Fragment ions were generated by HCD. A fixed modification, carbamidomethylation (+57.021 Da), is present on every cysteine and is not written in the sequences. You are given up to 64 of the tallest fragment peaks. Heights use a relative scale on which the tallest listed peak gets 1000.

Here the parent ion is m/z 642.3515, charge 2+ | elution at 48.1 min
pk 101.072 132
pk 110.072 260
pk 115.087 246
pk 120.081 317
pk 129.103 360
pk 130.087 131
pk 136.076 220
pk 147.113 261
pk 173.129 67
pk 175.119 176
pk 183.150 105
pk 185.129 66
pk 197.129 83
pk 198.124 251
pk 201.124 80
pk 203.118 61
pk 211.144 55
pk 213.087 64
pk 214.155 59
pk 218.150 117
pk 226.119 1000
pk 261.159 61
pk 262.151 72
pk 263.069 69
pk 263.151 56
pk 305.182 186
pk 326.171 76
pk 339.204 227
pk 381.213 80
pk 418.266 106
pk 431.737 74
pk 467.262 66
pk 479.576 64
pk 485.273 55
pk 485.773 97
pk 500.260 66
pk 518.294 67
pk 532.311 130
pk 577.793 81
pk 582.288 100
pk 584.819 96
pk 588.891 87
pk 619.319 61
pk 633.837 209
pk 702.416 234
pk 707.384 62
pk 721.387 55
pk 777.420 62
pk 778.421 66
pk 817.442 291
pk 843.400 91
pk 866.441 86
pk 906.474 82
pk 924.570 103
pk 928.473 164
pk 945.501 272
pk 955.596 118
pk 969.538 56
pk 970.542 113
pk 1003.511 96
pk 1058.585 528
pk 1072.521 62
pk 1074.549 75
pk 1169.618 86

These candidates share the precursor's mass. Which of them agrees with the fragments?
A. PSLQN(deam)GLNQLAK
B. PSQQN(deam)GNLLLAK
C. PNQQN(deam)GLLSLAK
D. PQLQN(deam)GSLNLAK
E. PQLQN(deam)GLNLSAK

The answer is E, PQLQN(deam)GLNLSAK.

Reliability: 99%
Ion assignments: 101.072 is Imm-Q; 129.103 is y1-H2O; 130.087 is y1-NH3; 147.113 is y1; 198.124 is a2; 201.124 is y2-NH3; 218.150 is y2; 226.119 is b2; 305.182 is y3; 339.204 is b3; 418.266 is y4; 467.262 is b4; 532.311 is y5; 582.288 is b5; 584.819 is y11-H2O++; 633.837 is p-NH3++; 702.416 is y7; 817.442 is y8; 866.441 is b8; 928.473 is y9-NH3; 945.501 is y9; 1058.585 is y10; 1169.618 is y11-NH3